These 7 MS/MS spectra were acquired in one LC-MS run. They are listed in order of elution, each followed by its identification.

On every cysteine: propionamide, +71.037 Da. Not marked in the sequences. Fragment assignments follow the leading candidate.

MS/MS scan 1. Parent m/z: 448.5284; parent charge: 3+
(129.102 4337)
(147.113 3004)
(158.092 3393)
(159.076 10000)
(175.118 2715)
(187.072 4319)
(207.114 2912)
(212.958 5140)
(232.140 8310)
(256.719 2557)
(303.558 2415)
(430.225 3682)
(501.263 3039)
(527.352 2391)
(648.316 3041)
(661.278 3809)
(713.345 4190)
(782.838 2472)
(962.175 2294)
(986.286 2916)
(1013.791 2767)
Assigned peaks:
  147.113 y(1)
  430.225 y(4)
  501.263 y(5)
  713.345 y(7)
  187.072 b(2)
  129.102 y(1)-18
  159.076 a(2)
Possible sequences:
#1 DADSQNPDAPEGK - 90%
Bonds covered: 5 of 12
Organism: Bos taurus
Precursor neutral mass: 1342.563 Da

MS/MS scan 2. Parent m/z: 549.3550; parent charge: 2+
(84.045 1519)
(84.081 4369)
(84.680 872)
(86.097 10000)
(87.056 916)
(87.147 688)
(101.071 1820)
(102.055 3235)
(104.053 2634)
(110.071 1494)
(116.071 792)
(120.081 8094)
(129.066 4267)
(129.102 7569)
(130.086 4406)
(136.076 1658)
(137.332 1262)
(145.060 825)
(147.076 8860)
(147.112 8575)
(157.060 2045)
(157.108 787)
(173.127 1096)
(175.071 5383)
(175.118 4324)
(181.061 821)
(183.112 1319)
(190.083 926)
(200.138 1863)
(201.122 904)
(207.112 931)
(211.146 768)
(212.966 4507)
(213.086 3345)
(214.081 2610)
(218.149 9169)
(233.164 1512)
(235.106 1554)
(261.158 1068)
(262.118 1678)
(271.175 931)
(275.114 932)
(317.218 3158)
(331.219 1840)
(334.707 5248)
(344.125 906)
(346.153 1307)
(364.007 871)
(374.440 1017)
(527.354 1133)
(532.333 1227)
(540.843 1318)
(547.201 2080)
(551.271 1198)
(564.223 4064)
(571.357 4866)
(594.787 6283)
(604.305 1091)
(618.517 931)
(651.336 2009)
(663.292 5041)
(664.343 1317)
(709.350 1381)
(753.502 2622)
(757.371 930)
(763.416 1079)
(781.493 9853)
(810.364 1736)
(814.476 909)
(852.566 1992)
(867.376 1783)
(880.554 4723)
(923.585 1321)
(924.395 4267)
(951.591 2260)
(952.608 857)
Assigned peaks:
  147.112 y(1)
  218.149 y(2)
  317.218 y(3)
  527.354 y(5)
  571.357 b(5)
  334.707 b(6)^2
  781.493 b(7)
  880.554 b(8)
  951.591 b(9)
  129.102 y(1)-18
  130.086 y(1)-17
  200.138 y(2)-18
  201.122 y(2)-17
  923.585 y(9)-18
  852.566 a(8)
  540.843 precursor-17^2
  84.081 imm(K-17)
  86.097 imm(L/I)
Possible sequences:
#1 RLTSLPIVAK - 99%
Bonds covered: 5 of 9
Organism: Bos taurus
Precursor neutral mass: 1096.695 Da

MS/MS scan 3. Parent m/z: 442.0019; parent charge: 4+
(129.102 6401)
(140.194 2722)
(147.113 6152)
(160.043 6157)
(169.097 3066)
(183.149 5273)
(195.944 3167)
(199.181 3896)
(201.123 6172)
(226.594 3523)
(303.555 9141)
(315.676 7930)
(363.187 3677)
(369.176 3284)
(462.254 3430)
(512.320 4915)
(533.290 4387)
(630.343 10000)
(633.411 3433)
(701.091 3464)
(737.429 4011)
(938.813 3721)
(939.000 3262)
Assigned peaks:
  147.113 y(1)
  363.187 y(3)
  462.254 y(4)
  533.290 y(5)
  630.343 y(6)
  315.676 y(6)^2
  512.320 b(5)
  737.429 b(8)
  129.102 y(1)-18
  169.097 b(2)-17
Possible sequences:
#1 KGVNLPGAAVDLPAVSEK - 90%
Bonds covered: 7 of 17
Precursor neutral mass: 1763.978 Da

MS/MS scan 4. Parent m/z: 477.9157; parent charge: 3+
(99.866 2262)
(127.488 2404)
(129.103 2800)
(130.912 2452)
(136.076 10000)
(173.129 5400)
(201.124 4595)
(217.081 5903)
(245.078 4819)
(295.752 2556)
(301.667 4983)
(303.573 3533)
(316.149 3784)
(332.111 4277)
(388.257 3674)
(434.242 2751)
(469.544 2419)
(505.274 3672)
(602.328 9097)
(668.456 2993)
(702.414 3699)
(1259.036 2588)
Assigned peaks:
  388.257 y(3)
  702.414 y(6)
  245.078 b(2)
  332.111 b(3)
  129.103 y(1)-18
  217.081 a(2)
  316.149 int(SLD)
Possible sequences:
#1 DESLDVANSILQK - 90%
Bonds covered: 4 of 12
Precursor neutral mass: 1430.725 Da

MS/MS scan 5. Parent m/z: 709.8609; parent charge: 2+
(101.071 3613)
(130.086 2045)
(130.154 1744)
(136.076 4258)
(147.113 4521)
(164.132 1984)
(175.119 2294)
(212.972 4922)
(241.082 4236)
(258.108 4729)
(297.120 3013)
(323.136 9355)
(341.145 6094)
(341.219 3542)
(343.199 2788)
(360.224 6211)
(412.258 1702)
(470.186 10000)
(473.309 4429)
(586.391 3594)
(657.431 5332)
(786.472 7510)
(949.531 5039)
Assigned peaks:
  147.113 y(1)
  360.224 y(3)
  473.309 y(4)
  586.391 y(5)
  657.431 y(6)
  786.472 y(7)
  949.531 y(8)
  341.145 b(3)
  470.186 b(4)
  130.086 y(1)-17
  343.199 y(3)-17
  323.136 b(3)-18
  258.108 int(QE)
  341.219 int(LLN)
  412.258 int(ALLN)
  101.071 imm(Q)
  136.076 imm(Y)
Possible sequences:
#1 [Gln->pyro-Glu]-QTQEYEALLNVK - 99%
Bonds covered: 8 of 11
Organism: Bos taurus
Precursor neutral mass: 1417.707 Da

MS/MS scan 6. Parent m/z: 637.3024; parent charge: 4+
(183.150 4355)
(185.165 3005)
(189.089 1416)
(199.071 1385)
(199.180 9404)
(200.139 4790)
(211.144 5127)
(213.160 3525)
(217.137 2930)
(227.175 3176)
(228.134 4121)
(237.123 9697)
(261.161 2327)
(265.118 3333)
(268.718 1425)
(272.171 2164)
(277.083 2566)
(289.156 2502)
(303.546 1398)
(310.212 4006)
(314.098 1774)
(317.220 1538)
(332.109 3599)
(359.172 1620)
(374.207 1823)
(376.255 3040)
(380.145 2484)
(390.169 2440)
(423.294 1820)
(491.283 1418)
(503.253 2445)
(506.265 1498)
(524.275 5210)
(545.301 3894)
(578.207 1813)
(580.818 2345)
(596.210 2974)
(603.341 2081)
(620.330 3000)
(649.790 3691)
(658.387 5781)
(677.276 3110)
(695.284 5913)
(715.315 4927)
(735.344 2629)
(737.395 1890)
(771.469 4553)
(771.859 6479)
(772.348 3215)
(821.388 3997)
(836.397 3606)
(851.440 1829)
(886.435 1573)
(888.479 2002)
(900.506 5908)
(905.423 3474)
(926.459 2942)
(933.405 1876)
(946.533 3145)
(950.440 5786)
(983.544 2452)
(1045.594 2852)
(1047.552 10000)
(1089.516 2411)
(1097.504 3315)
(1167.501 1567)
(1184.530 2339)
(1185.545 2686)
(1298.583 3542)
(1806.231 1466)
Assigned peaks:
  376.255 y(3)
  491.283 y(4)
  620.330 y(5)
  735.344 y(6)
  836.397 y(7)
  950.440 y(8)
  1097.504 y(9)
  1184.530 y(10)
  1298.583 y(11)
  649.790 y(11)^2
  715.315 y(12)^2
  771.859 y(13)^2
  821.388 y(14)^2
  926.459 y(16)^2
  265.118 b(2)
  380.145 b(3)
  596.210 b(5)
  695.284 b(6)
  905.423 b(8)
  359.172 y(6)-18^2
  933.405 y(8)-17
  1167.501 y(10)-17
  578.207 b(5)-18
  677.276 b(6)-18
  237.123 a(2)
  310.212 int(VPL)
  314.098 int(DTD-18)
  332.109 int(DTD)
  423.294 int(PLVL)
Possible sequences:
#1 TYDTDVPLVLMNSFNTDEDTKK - 99%
Bonds covered: 16 of 21
Organism: Bos taurus
Precursor neutral mass: 2545.180 Da

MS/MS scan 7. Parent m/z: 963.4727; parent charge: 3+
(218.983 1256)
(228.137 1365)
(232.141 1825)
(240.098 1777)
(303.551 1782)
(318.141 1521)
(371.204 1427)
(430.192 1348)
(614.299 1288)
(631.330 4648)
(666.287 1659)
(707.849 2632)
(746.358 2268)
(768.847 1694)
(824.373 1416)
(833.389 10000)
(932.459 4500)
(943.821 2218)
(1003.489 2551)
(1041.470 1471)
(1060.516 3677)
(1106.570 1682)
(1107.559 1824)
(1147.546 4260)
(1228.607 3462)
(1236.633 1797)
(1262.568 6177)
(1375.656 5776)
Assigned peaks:
  232.141 y(2)
  631.330 y(5)
  746.358 y(6)
  833.389 y(7)
  932.459 y(8)
  1003.489 y(9)
  1060.516 y(10)
  1147.546 y(11)
  1262.568 y(12)
  1375.656 y(13)
  1228.607 b(11)
  707.849 b(12)^2
  614.299 y(5)-17
  430.192 int(NISD)
Possible sequences:
#1 KLVTDQNISDNWVIDSGAVSDWNVGR - 90%
Bonds covered: 12 of 25
Organism: Bos taurus
Precursor neutral mass: 2887.396 Da

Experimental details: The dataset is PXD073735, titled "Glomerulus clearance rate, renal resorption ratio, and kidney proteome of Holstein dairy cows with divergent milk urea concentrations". Biological source: Bos taurus. Recorded for this sample: strain: German Holstein; material: kidney cortex and medulla; medium: total mixed ration, 15% crude protein. Cleavage enzyme: trypsin. The instrument was Q Exactive HF.